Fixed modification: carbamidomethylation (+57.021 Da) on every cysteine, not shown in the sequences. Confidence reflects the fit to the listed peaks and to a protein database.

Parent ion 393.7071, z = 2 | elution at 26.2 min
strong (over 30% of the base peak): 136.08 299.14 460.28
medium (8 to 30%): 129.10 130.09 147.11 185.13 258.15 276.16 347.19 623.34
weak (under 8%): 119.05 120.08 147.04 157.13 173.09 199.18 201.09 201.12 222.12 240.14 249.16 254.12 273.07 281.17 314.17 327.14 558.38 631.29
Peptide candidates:
1. YYLAEK | confident, 99%
PTMs: none; Elemental formula: C38H55N7O11; Theoretical neutral mass: 785.3960 Da; Error: +4.7 ppm
What each peak is: 147.11 y1 | 276.16 y2 | 347.19 y3 | 460.28 y4 | 623.34 y5 | 327.14 b2 | 129.10 y1-H2O | 130.09 y1-NH3 | 258.15 y2-H2O | 299.14 a2 | 157.13 int(LA-CO) | 173.09 int(AE-CO) | 185.13 int(LA) | 201.09 int(AE) | 314.17 int(LAE) | 136.08 imm(Y)

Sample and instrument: The sample analysed here came from Homo sapiens. The peptide ions were fragmented by HCD.